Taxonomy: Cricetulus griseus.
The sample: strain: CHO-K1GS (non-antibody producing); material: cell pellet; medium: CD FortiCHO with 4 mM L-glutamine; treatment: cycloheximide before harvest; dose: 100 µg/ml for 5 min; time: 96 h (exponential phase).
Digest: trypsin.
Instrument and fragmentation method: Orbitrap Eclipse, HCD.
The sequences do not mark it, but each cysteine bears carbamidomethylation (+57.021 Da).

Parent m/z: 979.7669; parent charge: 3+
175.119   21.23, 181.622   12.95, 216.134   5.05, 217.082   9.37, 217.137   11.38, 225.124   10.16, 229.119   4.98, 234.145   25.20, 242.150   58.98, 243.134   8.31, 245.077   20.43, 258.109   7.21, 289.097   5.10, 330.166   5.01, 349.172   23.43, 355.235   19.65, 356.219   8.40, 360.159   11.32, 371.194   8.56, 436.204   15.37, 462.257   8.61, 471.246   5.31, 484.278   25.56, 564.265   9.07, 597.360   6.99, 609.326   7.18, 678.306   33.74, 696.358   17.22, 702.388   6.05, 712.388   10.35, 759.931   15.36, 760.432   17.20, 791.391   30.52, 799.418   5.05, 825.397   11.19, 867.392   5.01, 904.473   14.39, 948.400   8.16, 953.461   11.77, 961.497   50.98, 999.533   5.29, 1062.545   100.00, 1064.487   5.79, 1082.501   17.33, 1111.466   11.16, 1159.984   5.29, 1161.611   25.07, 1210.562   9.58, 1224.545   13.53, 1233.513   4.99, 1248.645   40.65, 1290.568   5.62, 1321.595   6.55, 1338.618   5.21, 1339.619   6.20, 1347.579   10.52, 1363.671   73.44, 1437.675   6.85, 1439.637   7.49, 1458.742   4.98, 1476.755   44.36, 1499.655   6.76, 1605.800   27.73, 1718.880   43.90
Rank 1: DELTDMKDYLSQCQQEQESFLDSK (0.99)
Modified residues: only the fixed ones; Intensity explained: 22%; Bond coverage: 16 of 23; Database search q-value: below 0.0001; Order not shown by the fragments: D1-E2, T4-D8, S11-Q12, S23-K24
Annotation: 216.134 = y2-H2O | 217.082 = a2 | 234.145 = y2 | 245.077 = b2 | 330.166 = a3 | 349.172 = y3 | 462.257 = y4 | 609.326 = y5 | 696.358 = y6 | 825.397 = y7 | 948.400 = b8 | 953.461 = y8 | 1064.487 = y9-H2O | 1082.501 = y9 | 1111.466 = b9 | 1210.562 = y10 | 1224.545 = b10 | 1290.568 = y21++ | 1321.595 = y11-NH3 | 1338.618 = y11 | 1339.619 = y11 isotope | 1439.637 = b12
Likely also present: LQLELDSVTGLLNQSDSK [z=2] - 242.150 = b2 | 355.235 = b3 | 436.204 = y4 | 484.278 = b4 | 564.265 = y5 | 597.360 = b5 | 678.306 = y6 | 712.388 = b6 | 791.391 = y7 | 799.418 = b7 | 904.473 = y8 | 961.497 = y9 | 999.533 = b9 | 1062.545 = y10 | 1161.611 = y11 | 1248.645 = y12 | 1363.671 = y13 | 1476.755 = y14 | 1605.800 = y15 | 1718.880 = y16